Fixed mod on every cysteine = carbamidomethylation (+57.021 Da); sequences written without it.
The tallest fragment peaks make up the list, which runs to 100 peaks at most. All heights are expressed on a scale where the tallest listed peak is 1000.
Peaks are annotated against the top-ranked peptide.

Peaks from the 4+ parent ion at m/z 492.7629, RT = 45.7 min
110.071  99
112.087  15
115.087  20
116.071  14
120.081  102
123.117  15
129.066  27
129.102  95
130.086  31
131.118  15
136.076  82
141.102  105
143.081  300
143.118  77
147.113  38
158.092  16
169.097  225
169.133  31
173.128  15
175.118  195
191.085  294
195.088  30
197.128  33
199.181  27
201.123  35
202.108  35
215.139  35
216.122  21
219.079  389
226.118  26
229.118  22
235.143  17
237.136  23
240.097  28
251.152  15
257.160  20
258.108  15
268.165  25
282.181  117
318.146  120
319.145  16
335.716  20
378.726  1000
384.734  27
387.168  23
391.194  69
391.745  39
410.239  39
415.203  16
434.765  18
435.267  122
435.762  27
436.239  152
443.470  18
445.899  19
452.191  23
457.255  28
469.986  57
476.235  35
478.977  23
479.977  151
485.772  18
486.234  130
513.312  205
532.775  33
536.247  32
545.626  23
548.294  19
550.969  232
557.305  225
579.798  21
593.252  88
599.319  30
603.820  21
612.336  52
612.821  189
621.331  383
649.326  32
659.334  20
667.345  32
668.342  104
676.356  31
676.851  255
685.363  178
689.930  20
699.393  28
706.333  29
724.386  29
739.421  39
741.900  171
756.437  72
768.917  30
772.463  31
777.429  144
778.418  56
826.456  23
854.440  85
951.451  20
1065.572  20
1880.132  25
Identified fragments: 175.118 y1 +R; 513.312 y4 +PQL; 257.160 y4++; 756.437 y6 +SR; 378.726 y6++; 436.239 y7++ +D; 557.305 y9++ +EL; 621.331 y10++ +Q; 685.363 y11++ +Q; 741.900 y12++ +L; 777.429 y13++ +A; 550.969 y14+++ +P; 219.079 b2 +SM; 318.146 b3 +V; 415.203 b4 +P; 486.234 b5 +A; 599.319 b6 +L; 158.092 y1-NH3; 739.421 y6-NH3; 854.440 y7-NH3; 548.294 y9-H2O++; 612.821 y10-NH3++; 676.356 y11-H2O++; 676.851 y11-NH3++; 768.917 y13-NH3++; 191.085 a2; 141.102 internal-PA-CO; 169.097 internal-PA; 169.133 internal-VP-CO; 197.128 internal-VP; 201.123 internal-LD-CO; 226.118 internal-PQ; 229.118 internal-LD; 240.097 internal-QE-H2O; 258.108 internal-QE; 268.165 internal-VPA; 282.181 internal-PAL; 410.239 internal-PALQ; 112.087 imm. R-NH3
Ranked matches:
- SMVPALQQELDSRPQLR: 0.99
Share of listed intensity explained: 67%
Bond coverage: 11 of 16
From protein: Isochorismatase domain-containing protein 2 (ISOC2, Q96AB3)
Organism: Homo sapiens
Measured neutral mass: 1967.022 Da

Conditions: The specimen is from Homo sapiens. MS2 fragmentation method: HCD.